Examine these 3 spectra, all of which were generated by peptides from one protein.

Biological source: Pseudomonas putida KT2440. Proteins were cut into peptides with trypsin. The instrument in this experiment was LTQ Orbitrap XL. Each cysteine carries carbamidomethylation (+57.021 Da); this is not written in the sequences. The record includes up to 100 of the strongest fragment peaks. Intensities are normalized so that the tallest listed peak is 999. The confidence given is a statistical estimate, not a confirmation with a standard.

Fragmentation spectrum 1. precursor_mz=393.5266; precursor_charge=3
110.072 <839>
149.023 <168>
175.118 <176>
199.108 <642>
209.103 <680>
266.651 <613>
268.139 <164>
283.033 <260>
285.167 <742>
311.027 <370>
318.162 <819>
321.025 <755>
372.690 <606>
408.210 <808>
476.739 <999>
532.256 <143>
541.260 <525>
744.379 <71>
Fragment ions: 476.739 = y8^2; 110.072 = H immonium; 318.162 = y8^3; 408.210 = y7^2; 209.103 = int. HA; 199.108 = a2; 266.651 = y4^2; 372.690 = y6^2; 541.260 = y9^2; 175.118 = y1; 532.256 = b5; 744.379 = y6
Top candidate: PEHAPDNSRR
Probability: 99%

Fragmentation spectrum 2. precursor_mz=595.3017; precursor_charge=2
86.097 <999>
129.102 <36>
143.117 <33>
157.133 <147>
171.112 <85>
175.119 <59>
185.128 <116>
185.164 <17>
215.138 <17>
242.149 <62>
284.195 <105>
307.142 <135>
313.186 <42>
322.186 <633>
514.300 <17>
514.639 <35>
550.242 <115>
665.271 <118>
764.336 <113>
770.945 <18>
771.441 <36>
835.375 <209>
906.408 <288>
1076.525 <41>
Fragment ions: 86.097 = L/I immonium; 906.408 = y8; 835.375 = y7; 157.133 = int. IA-CO; 307.142 = y2; 665.271 = y5; 185.128 = int. IA; 550.242 = y4; 764.336 = y6; 284.195 = b3; 171.112 = b2; 242.149 = int. GIA; 313.186 = int. GIAA; 1076.525 = y10; 129.102 = y1-H2O; 143.117 = a2
Top candidate: LGIAAVDGWCK
Probability: 99%

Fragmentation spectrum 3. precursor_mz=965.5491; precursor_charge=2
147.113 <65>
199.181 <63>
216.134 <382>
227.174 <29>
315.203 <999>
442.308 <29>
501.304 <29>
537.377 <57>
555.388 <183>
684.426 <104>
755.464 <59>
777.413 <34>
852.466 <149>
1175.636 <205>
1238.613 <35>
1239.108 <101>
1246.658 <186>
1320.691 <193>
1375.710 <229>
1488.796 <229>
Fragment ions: 315.203 = y3; 216.134 = int. SK; 1375.710 = y13; 1488.796 = y14; 1175.636 = y11; 1246.658 = y12; 555.388 = b5; 852.466 = y16^2; 684.426 = b6; 147.113 = y1; 199.181 = a2; 755.464 = b7; 537.377 = b5-H2O; 777.413 = y7; 227.174 = b2; 501.304 = y5; 442.308 = b4
Top candidate: ILSKLEAGELVFESVPAK
Probability: 99%

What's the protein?
Gluconate 2-dehydrogenase gamma subunit (PP_3384, Q88HH4).

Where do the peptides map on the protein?
PEHAPDNSRR (2-11), LGIAAVDGWCK (138-148), ILSKLEAGELVFESVPAK (166-183).

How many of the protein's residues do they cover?
39 out of 246 residues (16%).